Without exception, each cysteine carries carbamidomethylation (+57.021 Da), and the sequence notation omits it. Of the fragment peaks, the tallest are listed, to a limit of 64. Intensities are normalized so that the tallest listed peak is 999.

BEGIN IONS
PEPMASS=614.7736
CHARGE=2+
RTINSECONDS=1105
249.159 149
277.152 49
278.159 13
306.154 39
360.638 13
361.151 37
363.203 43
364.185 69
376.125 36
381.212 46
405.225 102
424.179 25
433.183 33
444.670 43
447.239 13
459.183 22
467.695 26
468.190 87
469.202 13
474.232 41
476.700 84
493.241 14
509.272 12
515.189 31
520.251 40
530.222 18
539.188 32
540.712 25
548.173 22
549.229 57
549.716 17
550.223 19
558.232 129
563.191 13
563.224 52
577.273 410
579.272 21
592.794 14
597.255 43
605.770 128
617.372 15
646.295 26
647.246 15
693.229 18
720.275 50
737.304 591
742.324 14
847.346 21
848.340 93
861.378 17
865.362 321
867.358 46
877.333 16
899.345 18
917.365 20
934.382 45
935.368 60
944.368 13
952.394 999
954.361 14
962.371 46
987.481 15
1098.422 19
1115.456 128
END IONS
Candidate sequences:
1. LYSQCGDVMR: 99%
Monoisotopic mass: 1227.5376 Da
Precursor error: -4.1 ppm
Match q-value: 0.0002
Precursor neutral mass: 1227.533 Da
Residues whose order the peaks leave open: V8-R10
Assignments: a2 at 249.159; b2 at 277.152; y6-NH3++ at 360.638; b3 at 364.185; int. SQC at 376.125; y3 at 405.225; y7-H2O++ at 424.179; y7++ at 433.183; y8-H2O++ at 467.695; y8-NH3++ at 468.190; b4-H2O at 474.232; y8++ at 476.700; y4 at 520.251; int. YSQC at 539.188; y9-H2O++ at 549.229; y9-NH3++ at 549.716; y9-NH3++ isotope at 550.223; y9++ at 558.232; y5 at 577.273; p-H2O++ at 605.770; y6-NH3 at 720.275; y6 at 737.304; y7-H2O at 847.346; y7-NH3 at 848.340; y7 at 865.362; y8-H2O at 934.382; y8-NH3 at 935.368; y8 at 952.394; y9-NH3 at 1098.422; y9 at 1115.456

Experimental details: The sample was prepared from Homo sapiens. Protease used: trypsin. Instrument: Bruker Daltonics timsTOF series.